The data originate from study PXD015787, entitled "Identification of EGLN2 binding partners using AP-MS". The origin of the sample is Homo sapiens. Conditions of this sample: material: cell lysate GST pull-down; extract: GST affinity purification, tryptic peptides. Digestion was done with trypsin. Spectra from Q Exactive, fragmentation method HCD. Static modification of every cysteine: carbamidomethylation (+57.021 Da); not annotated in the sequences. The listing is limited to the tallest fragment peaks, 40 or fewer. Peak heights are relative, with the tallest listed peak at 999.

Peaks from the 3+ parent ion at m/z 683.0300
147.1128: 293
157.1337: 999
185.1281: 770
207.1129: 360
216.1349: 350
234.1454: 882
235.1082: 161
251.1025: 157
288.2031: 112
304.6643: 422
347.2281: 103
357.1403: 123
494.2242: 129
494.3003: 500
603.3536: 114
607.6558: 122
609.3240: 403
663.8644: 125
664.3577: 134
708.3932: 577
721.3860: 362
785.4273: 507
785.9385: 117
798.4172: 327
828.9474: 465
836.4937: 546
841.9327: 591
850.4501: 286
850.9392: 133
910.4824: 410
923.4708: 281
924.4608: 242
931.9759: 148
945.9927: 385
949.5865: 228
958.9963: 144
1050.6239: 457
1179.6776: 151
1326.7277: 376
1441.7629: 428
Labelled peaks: y1 +K = 147.1128, y2 +S = 234.1454, y3 +L = 347.2281, y4 +F = 494.3003, y5 +D = 609.3240, y6 +V = 708.3932, y7 +K = 836.4937, y8 +L = 949.5865, y9 +T = 1050.6239, y10 +E = 1179.6776, y11 +F = 1326.7277, y11^2+ = 663.8644, y12 +D = 1441.7629, y12^2+ = 721.3860, y14^2+ +SK(+43.01) = 850.4501, y15^2+ +Y = 931.9759, b2 +IA = 185.1281, b14^2+ = 850.9392, y2-H2O = 216.1349, y13-NH3^2+ = 798.4172, y15-NH3^2+ = 923.4708, y16-NH3^2+ = 958.9963, b14-H2O^2+ = 841.9327, a2 = 157.1337, AY-CO internal = 207.1129, AY internal = 235.1082, YS internal = 251.1025
Peptide call: IAYSK(+43.01)DFETLKVDFLSK
Estimated confidence: about even, 45%
Could also be: (+43.01)-IAYSKDFETLKVDFLSK, about even, 45%
Localization is not certain.
Protein's organism: Schistosoma japonicum | Neutral mass: 2046.068 Da